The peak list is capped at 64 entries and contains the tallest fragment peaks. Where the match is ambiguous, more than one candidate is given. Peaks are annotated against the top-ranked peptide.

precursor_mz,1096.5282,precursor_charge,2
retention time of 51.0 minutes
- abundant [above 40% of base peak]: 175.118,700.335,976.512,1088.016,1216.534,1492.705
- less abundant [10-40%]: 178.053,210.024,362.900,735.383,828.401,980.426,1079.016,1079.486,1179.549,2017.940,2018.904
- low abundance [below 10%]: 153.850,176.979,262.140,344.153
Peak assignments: 175.12 y1 +R, 735.38 y7, 976.51 y9 +LQ, 1492.71 y13, 700.34 b7, 828.40 b8 +Q, 1216.53 b11 +WSD, 2017.94 b19, 344.15 y3-NH3, 1088.02 precursor-NH3^2
Top candidate: IRGNSGDQWSDLQGFAVADR
Conf.: fairly confident
Not ruled out: none
Modifications: none
Explained intensity: 70%
Cleavages seen: 5 of 19
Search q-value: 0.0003
Neutral mass: 2191.042 Da
Residues whose order the peaks leave open: I1-D7, W9-D11, L12-Q13, G14-D19

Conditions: Sample source (organism): Arabidopsis thaliana. Recorded for this sample: strain: Col-0; material: seedlings; time: 2 weeks old. The sample was digested using trypsin. The instrument in this experiment was Q Exactive; ions were fragmented by HCD.